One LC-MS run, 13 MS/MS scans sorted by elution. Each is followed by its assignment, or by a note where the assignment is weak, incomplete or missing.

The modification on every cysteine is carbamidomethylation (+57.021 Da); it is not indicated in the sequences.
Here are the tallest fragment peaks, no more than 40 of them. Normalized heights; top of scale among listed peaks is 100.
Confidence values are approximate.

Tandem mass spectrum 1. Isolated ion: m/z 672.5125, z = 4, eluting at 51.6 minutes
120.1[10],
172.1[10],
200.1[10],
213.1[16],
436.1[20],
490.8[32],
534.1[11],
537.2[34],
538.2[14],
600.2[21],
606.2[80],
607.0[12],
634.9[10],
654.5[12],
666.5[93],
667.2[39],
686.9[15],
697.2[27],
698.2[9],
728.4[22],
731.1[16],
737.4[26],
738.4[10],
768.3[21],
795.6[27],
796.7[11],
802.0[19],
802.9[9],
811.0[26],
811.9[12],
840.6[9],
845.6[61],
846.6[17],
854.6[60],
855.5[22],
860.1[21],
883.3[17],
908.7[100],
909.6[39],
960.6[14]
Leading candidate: GCSHN[Deamidated]GQSYGHGETFSPDACTTCR, probability 70%
Labelled peaks:
b16-H2O^2+ 845.6
b16^2+ 854.6
y4 537.2
y8^2+ 490.8
y5 697.2
b15^2+ or y14-H2O^2+ 811.0
b14^2+ 737.4
b14-H2O^2+ 728.4
y6 768.3
y3 436.1
b15-H2O^2+ 802.0
y7 883.3
b13^2+ 686.9
b18^2+ 960.6
y4 iso1 538.2
b2-H2O 200.1
imm(F) 120.1
y5 iso1 698.2

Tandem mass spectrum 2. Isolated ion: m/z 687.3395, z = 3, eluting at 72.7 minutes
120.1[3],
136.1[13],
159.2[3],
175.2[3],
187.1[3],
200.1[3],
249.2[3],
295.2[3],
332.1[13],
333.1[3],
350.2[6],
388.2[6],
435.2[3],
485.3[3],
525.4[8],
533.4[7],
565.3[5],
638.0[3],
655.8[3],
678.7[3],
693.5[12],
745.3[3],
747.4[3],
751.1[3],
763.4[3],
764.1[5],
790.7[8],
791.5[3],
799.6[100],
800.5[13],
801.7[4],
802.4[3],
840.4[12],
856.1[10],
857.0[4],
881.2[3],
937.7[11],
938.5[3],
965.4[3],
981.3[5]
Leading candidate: VSYIPDEQITQGPEN[Deamidated]GRR, probability 85%
Theoretical neutral mass: 2058.9970 Da
Precursor error: -0.2 ppm
Backbone bonds with an ion: 8 of 17
Species: Mus musculus
Labelled peaks:
y14^2+ 799.6
b3-H2O 332.1
imm(Y) 136.1
y12^2+ 693.5
y16^2+ 937.7
y15^2+ 856.1
y3 388.2
b3 350.2
y13^2+ 751.1
b2 187.1
b11^2+ 638.0
y4-H2O 485.3
y1 175.2
a2 159.2

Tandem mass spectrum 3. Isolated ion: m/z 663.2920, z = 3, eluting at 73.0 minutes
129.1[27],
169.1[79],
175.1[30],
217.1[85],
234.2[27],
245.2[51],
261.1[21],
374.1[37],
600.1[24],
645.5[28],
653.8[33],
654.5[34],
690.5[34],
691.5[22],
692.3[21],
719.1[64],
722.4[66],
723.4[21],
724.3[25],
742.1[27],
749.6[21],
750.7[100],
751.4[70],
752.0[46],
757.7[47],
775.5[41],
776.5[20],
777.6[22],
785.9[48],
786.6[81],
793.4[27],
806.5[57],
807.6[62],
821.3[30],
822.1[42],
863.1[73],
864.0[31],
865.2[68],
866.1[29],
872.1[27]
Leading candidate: LMEIGPDDMNM[Oxidation]EEYKR at M+1, probability 45% or LMEIGPDDM[Oxidation]NMEEYKR at M+1, probability 40%
Localization is not certain.
Species: Mus musculus
Labelled peaks for the leading candidate:
y12^2+ 750.7
a2 217.1
y11^2+ 722.4
y13^2+ 807.6
b2 245.2
b3 374.1
y1 175.1
y14^2+ 872.1
y5 724.3

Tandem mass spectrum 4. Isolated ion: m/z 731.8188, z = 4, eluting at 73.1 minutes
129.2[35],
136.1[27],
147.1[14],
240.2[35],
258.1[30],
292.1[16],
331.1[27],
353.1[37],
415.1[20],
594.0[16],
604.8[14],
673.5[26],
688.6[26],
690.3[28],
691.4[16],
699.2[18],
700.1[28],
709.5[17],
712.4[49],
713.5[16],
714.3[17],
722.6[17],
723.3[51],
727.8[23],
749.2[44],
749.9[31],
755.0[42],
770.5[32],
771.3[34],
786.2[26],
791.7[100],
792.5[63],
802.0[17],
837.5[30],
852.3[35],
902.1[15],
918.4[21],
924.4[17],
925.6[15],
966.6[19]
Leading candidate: EQLYQQAMEEAAWHHM[Oxidation]PHPSDSER at M+1, probability 99%
Theoretical neutral mass: 2922.2450 Da
Backbone bonds with an ion: 11 of 23
Species: Mus musculus
Labelled peaks:
y18^3+ 712.4
y19^3+ 755.0
b3-H2O 353.1
b2-H2O 240.2
b2 258.1
y14^2+ 837.5
y6 690.3
imm(Y) 136.1
y11^2+ 673.5
b15-NH3^2+ or b15-H2O^2+ 918.4
y16^2+ 966.6
y8 924.4
y13^2+ 802.0
y6 iso1 691.4
y15^2+ 902.1
y10^2+ 604.8

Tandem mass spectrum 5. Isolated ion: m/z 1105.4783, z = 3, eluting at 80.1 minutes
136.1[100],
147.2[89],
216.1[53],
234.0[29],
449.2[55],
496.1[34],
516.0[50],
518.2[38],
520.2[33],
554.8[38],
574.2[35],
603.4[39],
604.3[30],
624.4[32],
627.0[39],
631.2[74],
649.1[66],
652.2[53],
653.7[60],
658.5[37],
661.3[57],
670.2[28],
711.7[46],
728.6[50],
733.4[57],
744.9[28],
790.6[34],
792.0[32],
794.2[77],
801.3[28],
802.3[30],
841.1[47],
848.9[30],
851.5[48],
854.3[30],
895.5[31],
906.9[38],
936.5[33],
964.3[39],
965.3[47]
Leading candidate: YCGHLYGLGSGSSYVQN[Deamidated]GTGNAYEEEASKQS, probability 70% or YCGHLYGLGSGSSYVQNGTGN[Deamidated]AYEEEASKQS, probability 15%
Species: Mus musculus
Labelled peaks for the leading candidate:
imm(Y) 136.1
b6 794.2
b5 631.2
y6 649.1
y4 449.2
b8 964.3
b10^2+ 554.8
b4 518.2
y17^2+ 906.9
y5 520.2
y2 234.0
b13^2+ 670.2
b15^2+ 801.3

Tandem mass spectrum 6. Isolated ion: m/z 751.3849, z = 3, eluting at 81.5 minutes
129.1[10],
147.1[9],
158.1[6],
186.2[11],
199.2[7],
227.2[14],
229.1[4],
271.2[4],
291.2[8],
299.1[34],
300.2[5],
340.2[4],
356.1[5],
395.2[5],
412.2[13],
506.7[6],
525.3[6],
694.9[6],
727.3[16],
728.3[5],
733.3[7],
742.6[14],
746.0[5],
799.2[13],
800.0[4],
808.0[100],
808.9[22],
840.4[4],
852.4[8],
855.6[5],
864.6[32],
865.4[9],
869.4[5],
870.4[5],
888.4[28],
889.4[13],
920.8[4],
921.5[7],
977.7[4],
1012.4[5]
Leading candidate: NALLLLPEEQQDPKQEN[Deamidated]GSK, probability 85%
Theoretical neutral mass: 2251.1332 Da
Precursor error: -0.1 ppm
Backbone bonds with an ion: 9 of 19
Species: Mus musculus
Labelled peaks:
y14^2+ 808.0
b3 299.1
y15^2+ 864.6
y8 888.4
b4 412.2
y14-NH3^2+ or y14-H2O^2+ 799.2
y8 iso1 889.4
b2 186.2
y1-H2O 129.1
y1 147.1
y3 291.2
a2 158.1
y12^2+ 694.9
b5 525.3
b4-NH3 395.2
y15-H2O^2+ 855.6
y16^2+ 920.8
y17^2+ 977.7
a3 271.2

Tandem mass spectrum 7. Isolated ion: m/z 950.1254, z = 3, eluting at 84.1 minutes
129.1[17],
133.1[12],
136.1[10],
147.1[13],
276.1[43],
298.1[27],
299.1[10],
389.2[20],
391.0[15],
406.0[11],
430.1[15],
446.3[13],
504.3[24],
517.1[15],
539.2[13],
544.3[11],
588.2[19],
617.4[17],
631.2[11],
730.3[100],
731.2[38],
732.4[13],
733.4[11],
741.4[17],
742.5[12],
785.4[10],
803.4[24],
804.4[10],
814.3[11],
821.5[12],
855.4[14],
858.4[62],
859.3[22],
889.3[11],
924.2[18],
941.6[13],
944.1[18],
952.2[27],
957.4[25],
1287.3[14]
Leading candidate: DCLQALEDGHSTSSIYLVKPENTNR at M+1, probability 99%
Theoretical neutral mass: 2846.3505 Da
Backbone bonds with an ion: 12 of 24
Species: Mus musculus
Labelled peaks:
y6 730.3
y7 858.4
b2 276.1
y6 iso1 731.2
y17^2+ 952.2
y8 957.4
y4 504.3
y7 iso1 859.3
b3 389.2
b5 588.2
precursor-H2O^3+ 944.1
y10^2+ 617.4
b4 517.1
y15^2+ 855.4
b16^2+ 889.3
imm(Y) 136.1

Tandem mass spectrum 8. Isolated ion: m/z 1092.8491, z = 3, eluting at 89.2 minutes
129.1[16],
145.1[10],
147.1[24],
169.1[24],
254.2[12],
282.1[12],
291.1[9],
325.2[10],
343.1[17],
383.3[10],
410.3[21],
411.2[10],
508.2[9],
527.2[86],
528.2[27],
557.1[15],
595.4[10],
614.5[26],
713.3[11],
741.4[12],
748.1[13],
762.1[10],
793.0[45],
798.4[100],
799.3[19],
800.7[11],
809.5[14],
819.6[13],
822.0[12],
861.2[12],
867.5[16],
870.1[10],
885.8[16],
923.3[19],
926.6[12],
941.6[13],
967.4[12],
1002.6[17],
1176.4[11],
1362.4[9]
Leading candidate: SSPALKEDSVDVVLEDCKEPLS[Phospho]PSSPPTGR, probability 60%
Labelled peaks:
y8 798.4
y5 527.2
y5 iso1 528.2
y6 614.5
a2 147.1
b17^2+ 923.3
y8 iso1 799.3
b4 343.1
y9-H3PO4 867.5
y14-H3PO4^2+ 748.1
y17-H3PO4^2+ 926.6
b3-H2O 254.2
b7 713.3
b4-H2O 325.2
y16-H3PO4^2+ 870.1
y25-H3PO4^2+ 1362.4
b10^2+ 508.2

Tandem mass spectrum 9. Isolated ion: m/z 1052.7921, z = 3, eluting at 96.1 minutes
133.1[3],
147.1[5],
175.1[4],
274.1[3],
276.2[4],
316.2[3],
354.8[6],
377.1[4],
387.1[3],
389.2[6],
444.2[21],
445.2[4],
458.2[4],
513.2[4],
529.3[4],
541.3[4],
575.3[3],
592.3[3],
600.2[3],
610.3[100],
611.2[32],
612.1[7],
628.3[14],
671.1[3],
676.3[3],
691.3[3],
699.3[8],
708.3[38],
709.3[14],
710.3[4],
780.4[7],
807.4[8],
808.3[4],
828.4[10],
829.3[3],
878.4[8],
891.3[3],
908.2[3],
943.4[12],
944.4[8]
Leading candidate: unknown

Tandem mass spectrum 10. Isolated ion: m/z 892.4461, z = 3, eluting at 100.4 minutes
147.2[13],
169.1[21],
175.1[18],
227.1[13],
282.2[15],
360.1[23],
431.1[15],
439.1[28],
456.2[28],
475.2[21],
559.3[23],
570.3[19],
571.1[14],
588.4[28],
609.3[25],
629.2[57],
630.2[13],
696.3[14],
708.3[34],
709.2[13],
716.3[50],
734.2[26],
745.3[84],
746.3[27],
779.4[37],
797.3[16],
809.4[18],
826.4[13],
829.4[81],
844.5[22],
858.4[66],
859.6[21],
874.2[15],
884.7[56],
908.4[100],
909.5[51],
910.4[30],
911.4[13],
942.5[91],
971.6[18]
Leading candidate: LTEHQVAEPPEDW[Trp->Kynurenin]PALIWQQQR, probability 80%
Labelled peaks:
b8 908.4
y5 745.3
y6 858.4
y14^2+ 884.7
b7 779.4
b6 708.3
y5 iso1 746.3
b5 609.3
y4 559.3
y6 iso1 859.6
y9^2+ 570.3
y1 175.1
y7 971.6
y3 431.1
b6 iso1 709.2

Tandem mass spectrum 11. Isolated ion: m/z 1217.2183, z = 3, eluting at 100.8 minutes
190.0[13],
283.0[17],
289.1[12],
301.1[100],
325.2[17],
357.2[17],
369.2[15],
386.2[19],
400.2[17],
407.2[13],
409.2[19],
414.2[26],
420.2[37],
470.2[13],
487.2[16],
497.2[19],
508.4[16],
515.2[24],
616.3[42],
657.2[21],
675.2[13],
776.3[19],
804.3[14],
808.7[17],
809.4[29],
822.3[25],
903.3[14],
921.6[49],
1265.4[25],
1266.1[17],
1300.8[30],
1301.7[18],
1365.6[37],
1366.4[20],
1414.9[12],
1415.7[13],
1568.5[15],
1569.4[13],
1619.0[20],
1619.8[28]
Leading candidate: N[Deamidated]GQITCFVEACQPAACPQPVKVEGACCPVCLK, probability 90%
Theoretical neutral mass: 3648.6326 Da
Precursor error: +0.1 ppm
Backbone bonds with an ion: 12 of 31
Species: Mus musculus
Labelled peaks:
b3 301.1
y16^2+ 921.6
y5 616.3
y3 420.2
y23^2+ 1300.8
y14^2+ 809.4
b4 414.2
b7 822.3
y22^2+ 1265.4
b5 515.2
b6-H2O 657.2
y28^2+ 1619.0
b5-H2O 497.2
y6 776.3
a4 386.2
b3-H2O 283.0
a5 487.2
y27^2+ 1568.5
b8-H2O 903.3
b7-H2O 804.3
b6 675.2
y25^2+ 1414.9

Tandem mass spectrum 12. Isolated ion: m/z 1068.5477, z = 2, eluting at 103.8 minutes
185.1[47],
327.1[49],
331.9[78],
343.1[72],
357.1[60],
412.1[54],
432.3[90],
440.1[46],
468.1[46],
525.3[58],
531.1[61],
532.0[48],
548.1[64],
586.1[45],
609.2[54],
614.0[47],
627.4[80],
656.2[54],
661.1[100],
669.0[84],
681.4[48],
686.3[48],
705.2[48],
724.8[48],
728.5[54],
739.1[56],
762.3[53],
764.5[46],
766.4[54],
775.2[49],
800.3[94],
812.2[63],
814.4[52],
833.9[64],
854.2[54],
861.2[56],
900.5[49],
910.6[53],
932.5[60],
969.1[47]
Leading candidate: LVTTNDCILSSAVTLTN[Deamidated]GAGK, probability 75%
Labelled peaks:
y7 661.1
y4 331.9
y6 548.1
y10 932.5
y9 861.2
y8 762.3
a2 185.1

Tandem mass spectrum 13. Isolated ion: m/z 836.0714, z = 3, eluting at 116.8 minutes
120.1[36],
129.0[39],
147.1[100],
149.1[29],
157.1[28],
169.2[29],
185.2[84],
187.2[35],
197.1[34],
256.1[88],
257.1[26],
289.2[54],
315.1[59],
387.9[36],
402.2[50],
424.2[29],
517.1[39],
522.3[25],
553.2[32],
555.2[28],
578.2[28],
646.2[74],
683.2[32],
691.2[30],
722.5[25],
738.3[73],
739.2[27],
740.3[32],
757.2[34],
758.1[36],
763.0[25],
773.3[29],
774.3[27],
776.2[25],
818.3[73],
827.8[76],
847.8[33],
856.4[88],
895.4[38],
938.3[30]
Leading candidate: ALAIGEQLPVFGECGW[Trp->Kynurenin]QEDINR, probability 35%
Labelled peaks:
b3 256.1
b2 185.2
y5 646.2
y2 289.2
y3 402.2
y4 517.1
y12^2+ 758.1
imm(F) 120.1
b7 683.2
a2 or y1-H2O 157.1
b6 555.2
b15-H2O^2+ 763.0

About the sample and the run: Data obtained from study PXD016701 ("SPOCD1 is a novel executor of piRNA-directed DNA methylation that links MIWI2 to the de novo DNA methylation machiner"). Sample organism: Mus musculus. The study asks how the piRNA-guided protein MIWI2 directs de novo DNA methylation of young transposable elements in male foetal germ cells. Anti-HA affinity purifications from foetal testes of mice carrying HA-tagged SPOCD1 were compared with the same purification from wild-type testes to find SPOCD1-associated proteins, with lysates treated with benzonase. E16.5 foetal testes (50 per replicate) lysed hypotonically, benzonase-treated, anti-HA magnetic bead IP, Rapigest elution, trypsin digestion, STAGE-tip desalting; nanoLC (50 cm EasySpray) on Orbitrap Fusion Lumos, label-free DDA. Recorded for this sample: material: foetal testis; time: embryonic day 16.5; genotype: wild type; treatment: benzonase; extract: anti-HA immunoprecipitation. Cleavage enzyme: trypsin. Instrument and fragmentation method: Orbitrap Fusion Lumos, HCD. Fragment masses are of low resolution, good to about 0.5 m/z.